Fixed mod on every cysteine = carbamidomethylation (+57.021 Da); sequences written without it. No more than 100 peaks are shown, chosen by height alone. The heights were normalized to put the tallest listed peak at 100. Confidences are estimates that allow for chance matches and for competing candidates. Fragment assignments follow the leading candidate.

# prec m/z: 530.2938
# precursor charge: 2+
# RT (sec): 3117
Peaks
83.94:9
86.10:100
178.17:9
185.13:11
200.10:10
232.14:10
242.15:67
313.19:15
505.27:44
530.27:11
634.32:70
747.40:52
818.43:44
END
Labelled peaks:
mz,ion
232.14,y2 +GR
505.27,y5 +SVS
634.32,y6 +E
747.40,y7 +L
818.43,y8 +A
242.15,b3 +GAL
313.19,b4 +A
185.13,AL internal
86.10,imm. L/I
Best candidate: GALALESVSGR, almost certain, 99%
PTMs: none
Chemical formula: C44H78N14O16
Theoretical neutral mass: 1058.5720 Da
Explained intensity: 91%
Backbone bonds with an ion: 5 of 10
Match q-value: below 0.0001
Measured neutral mass: 1058.573 Da
Residues whose order the peaks leave open: G1-L3, S7-S9, G10-R11

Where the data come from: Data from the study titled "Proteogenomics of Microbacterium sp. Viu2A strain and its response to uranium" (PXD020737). The analysed material came from Microbacterium sp. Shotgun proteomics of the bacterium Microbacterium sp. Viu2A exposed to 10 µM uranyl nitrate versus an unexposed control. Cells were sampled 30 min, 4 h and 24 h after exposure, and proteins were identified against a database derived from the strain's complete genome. Recorded for this sample: strain: Viu2A. Protein digestion was performed with trypsin. Acquired on Q Exactive HF.